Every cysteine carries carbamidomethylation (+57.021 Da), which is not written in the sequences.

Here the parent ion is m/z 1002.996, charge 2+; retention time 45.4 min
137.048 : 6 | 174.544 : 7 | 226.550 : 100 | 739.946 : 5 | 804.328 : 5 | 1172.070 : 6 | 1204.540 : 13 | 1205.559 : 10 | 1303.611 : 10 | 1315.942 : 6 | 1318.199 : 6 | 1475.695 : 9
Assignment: EVTSLTAVSNNAGSGENGLGK
Probability correct: 60%
Marked peaks:
- y13, 1204.540
- y14, 1303.611
- y16, 1475.695

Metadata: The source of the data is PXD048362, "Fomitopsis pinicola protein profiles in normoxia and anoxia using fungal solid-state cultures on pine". Taxon: Fomitopsis pinicola. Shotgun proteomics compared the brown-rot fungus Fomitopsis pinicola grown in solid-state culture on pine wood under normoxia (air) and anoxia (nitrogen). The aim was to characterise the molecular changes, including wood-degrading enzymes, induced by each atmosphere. Proteins were digested with trypsin. Instrument of acquisition: Orbitrap Exploris 480.